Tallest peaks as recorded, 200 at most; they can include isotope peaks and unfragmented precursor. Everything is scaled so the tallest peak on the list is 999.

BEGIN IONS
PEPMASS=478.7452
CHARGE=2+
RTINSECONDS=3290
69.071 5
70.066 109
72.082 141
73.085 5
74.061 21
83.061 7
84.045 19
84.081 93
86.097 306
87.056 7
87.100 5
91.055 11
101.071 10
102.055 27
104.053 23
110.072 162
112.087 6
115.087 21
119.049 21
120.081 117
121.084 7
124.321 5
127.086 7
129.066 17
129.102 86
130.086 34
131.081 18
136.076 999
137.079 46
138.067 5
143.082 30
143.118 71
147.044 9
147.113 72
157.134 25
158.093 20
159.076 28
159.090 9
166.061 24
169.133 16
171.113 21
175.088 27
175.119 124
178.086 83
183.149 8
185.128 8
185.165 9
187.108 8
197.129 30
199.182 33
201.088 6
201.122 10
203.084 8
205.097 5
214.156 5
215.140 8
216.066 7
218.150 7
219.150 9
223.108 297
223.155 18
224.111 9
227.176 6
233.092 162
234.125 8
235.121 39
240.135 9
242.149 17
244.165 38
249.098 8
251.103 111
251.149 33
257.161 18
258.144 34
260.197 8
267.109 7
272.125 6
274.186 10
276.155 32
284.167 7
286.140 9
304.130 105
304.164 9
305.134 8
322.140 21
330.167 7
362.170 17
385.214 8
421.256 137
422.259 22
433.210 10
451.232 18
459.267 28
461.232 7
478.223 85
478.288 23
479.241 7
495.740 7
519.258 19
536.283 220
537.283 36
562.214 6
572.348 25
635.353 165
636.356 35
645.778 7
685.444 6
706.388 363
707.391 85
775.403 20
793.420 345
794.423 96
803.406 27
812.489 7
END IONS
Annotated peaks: y1 at 175.119; y2 at 274.186; y3 at 421.256; y4 at 536.283; y5 at 635.353; y6 at 706.388; y7 at 793.420; b2 at 251.103; b3 at 322.140; y1-NH3 at 158.093; y2-NH3 at 257.161; y4-NH3 at 519.258; y7-H2O at 775.403; b2-H2O at 233.092; b3-H2O at 304.130; a2 at 223.108; internal-SA-CO at 131.081; internal-AV-CO at 143.118; internal-SA at 159.076; internal-AV at 171.113; internal-SAV-H2O at 240.135; internal-SAV at 258.144; internal-AVD at 286.140; internal-VDF at 362.170; internal-AVDF at 433.210; immonium V at 72.082; immonium R-NH3 at 112.087; immonium F at 120.081; immonium Y at 136.076; immonium V isotope at 73.085; immonium F isotope at 121.084; immonium Y isotope at 137.079; a2 isotope at 224.111; b3-H2O isotope at 305.134; y3 isotope at 422.259; y4 isotope at 537.283; y5 isotope at 636.356; y6 isotope at 707.391; y7 isotope at 794.423
Possible peptides: {"YSAVDFVR": "firm"}
Formula: C44H65N11O13; Bond coverage: 7 of 7; Protein match: Alanine--tRNA ligase (alaS, A0A3G8M7W0); Observed mass: 955.476 Da; Order not fixed by the main ion series: none

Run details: Organism of origin: Methylocystis hydrogenophila. Sample details: strain: SC2; material: cells. The digestion used trypsin. Instrument of acquisition: Q Exactive.